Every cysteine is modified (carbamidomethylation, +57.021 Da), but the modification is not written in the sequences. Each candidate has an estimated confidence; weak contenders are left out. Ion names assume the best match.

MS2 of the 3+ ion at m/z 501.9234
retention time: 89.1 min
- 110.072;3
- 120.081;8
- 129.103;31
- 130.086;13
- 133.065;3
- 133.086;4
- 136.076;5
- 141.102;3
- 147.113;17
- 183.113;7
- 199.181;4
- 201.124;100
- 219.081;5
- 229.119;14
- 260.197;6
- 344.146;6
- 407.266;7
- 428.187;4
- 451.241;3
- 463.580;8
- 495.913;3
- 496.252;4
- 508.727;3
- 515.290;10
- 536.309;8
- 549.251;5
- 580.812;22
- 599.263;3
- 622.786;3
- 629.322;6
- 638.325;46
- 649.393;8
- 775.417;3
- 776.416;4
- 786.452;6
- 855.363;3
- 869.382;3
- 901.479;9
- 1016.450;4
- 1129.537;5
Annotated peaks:
201.12 → a2
638.33 → y10^2
129.10 → y1-H2O
580.81 → y9^2
147.11 → y1
229.12 → b2
130.09 → y1-NH3
515.29 → y8^2
901.48 → y7
536.31 → y4
120.08 → imm. F
463.58 → y11^3
649.39 → y5
407.27 → y3
629.32 → y10-H2O^2
260.20 → y2
786.45 → y6
344.15 → b3
549.25 → b9^2
496.25 → prec-NH3^3
428.19 → b7^2
451.24 → y7^2
622.79 → b10^2
855.36 → b7
110.07 → imm. H
Rank 1: DLDMKDHLEFLK
Confidence: 99%
Also possible: -
Modifications: none
Calculated monoisotopic mass: 1502.7439 Da
Share of listed intensity explained: 86%
Order not fixed by the main ion series: none

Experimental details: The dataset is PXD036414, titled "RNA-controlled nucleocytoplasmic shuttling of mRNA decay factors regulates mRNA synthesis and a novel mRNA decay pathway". Derived from Saccharomyces cerevisiae. FLAG-tagged Xrn1 interactome affinity purified from yeast, separated by SDS-PAGE, in-gel trypsin digestion, LC-MS/MS on Q Exactive. Sample details: treatment: anti-FLAG pull-down (bait Xrn1-FLAG); extract: SDS-PAGE in-gel tryptic digest. The digest was prepared with trypsin. Which instrument and fragmentation? Q Exactive and HCD.